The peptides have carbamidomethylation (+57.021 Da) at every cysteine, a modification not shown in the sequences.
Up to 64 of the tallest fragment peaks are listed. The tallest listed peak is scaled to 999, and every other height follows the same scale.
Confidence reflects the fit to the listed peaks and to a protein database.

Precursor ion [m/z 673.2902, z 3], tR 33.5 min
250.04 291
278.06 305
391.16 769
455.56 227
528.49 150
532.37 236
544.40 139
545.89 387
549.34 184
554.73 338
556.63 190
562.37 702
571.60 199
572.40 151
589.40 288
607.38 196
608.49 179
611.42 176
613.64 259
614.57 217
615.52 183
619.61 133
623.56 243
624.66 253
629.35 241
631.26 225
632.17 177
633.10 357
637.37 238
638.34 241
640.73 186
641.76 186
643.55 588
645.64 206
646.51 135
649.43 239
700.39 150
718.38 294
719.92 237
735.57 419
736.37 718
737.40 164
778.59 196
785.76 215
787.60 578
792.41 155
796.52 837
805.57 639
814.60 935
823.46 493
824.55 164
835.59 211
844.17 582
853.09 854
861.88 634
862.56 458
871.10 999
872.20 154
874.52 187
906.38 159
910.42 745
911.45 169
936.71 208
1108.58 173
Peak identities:
ion	m/z
y5	562.37
y6	649.43
y7	736.37
y8	823.46
y9	910.42
y11^2	556.63
y12^2	613.64
y14^2	735.57
y15^2	785.76
y16^2	814.60
y17^2	871.10
b2	278.06
b3	391.16
b5	549.34
b7	792.41
b8	906.38
b10	1108.58
b10^2	554.73
b18^2	936.71
y6-H2O	631.26
y7-H2O	718.38
b10-H2O^2	545.89
b11-H2O^2	589.40
b14-H2O^2	719.92
a2	250.04
y7 M+1	737.40
y8 M+1	824.55
y9 M+1	911.45
Top candidate: NYLGTENNN(deam)SSSSSGTEQK
Probability correct: 70%
Could also be: NYLGTENN(deam)NSSSSSGTEQK - 20%
Too few site-determining ions to place the modification firmly.
Protein match: P146 adhesin like-protein, p97 paralog (p146, Q5ZZM3)
Position in protein: 983-1001
Protein's organism: Mesomycoplasma hyopneumoniae

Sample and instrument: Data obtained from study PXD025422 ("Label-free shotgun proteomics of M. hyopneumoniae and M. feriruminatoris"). The study's record names Mesomycoplasma hyopneumoniae 232 and Mycoplasma feriruminatoris. Sample details: strain: 232; material: cells; medium: Hayflick medium without glucose with 0.5% sodium pyruvate; time: 48 h growth. The proteins underwent trypsin digestion. Spectra were acquired by CID fragmentation; the instrument was LTQ Orbitrap Velos. Expect fragment mass errors of up to 0.5 m/z.